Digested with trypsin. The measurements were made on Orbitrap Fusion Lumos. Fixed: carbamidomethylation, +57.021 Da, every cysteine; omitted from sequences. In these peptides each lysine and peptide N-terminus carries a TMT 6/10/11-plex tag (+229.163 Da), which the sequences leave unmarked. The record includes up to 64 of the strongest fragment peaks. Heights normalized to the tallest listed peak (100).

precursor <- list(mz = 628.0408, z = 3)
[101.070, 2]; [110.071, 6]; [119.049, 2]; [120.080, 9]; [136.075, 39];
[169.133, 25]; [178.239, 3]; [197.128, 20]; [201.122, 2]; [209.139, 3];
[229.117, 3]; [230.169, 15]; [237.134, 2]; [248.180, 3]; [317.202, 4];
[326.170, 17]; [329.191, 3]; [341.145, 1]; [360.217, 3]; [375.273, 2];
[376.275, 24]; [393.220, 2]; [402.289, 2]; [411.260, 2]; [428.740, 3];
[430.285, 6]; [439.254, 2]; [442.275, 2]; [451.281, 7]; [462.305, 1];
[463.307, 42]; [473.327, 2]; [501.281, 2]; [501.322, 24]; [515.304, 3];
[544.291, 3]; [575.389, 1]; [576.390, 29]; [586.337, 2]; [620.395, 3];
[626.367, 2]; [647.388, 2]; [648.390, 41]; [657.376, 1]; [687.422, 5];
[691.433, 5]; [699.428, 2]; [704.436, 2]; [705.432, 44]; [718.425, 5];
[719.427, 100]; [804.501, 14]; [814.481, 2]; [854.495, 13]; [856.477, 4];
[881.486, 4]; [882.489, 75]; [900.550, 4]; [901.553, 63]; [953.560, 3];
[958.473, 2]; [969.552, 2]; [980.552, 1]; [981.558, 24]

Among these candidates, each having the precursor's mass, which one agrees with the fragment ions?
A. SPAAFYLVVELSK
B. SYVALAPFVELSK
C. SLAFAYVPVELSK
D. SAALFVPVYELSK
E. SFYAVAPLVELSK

C
Count of matched b and y ions: 7 for A, 6 for B, 14 for C, 6 for D and 6 for E.

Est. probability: 99%
Annotation:
120.080 → imm. F
136.075 → imm. Y
169.133 → int VP-28
197.128 → int VP
201.122 → int LS
229.117 → int VE
230.169 → cleaved tag
317.202 → b1
326.170 → int PVE
376.275 → y1
402.289 → a2
430.285 → b2
439.254 → int PVEL
442.275 → y6-18(2+)
451.281 → y6(2+)
463.307 → y2
473.327 → a3
501.322 → b3
576.390 → y3
620.395 → a4
648.390 → b4
687.422 → y4-18
691.433 → a5
705.432 → y4
719.427 → b5
804.501 → y5
854.495 → a6
882.489 → b6
901.553 → y6
953.560 → a7
981.558 → b7